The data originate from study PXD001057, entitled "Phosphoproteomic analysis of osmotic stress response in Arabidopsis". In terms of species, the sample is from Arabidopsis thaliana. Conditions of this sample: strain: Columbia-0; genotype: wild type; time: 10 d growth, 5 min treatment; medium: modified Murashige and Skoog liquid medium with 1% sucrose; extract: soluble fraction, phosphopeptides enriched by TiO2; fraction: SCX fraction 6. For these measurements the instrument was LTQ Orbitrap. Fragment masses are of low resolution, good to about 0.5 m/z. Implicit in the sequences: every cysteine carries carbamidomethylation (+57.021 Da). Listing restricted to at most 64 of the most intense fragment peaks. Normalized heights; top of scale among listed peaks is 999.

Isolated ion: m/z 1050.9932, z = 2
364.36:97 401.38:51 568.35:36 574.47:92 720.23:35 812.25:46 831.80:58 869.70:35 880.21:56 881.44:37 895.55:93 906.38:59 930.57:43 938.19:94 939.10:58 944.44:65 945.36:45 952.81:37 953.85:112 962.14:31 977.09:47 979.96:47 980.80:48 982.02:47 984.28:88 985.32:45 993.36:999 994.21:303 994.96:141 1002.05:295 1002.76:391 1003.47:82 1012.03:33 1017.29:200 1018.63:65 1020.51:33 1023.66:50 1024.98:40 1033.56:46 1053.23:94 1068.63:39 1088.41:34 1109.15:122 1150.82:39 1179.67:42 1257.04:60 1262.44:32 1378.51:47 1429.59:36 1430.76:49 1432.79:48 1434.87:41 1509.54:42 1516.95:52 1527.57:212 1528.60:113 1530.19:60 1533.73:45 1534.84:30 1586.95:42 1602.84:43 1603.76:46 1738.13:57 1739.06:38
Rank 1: LIHPLPPALSS(+79.97)PETS(+79.97)PER
Conf.: 0.55
Could also be: LIHPLPPALS(+79.97)SPETS(+79.97)PER (0.40)
Positional isomers that this scan does not fully resolve.
Protein match: Serine/threonine-protein phosphatase BSL2 (BSL2, Q9SJF0); Neutral mass: 2099.972 Da
Peak annotations, assuming the first:
401.38: y3 +PER
568.35: y4 +S(+79.97)
895.55: y7 +PET
1262.44: y10 +LSS(+79.97)
1430.76: y12 +PA
1527.57: y13 +P
869.70: y15^2+ +PL
938.19: y16^2+ +H
364.36: b3 +LIH
574.47: b5 +PL
952.81: b9
1432.79: b13
1533.73: b14 +T
1429.59: y13-H3PO4
1602.84: b15-H3PO4
1002.05: prec-H3PO4^2+
1528.60: y13 isotope
1534.84: b14 isotope
1603.76: b15-H3PO4 isotope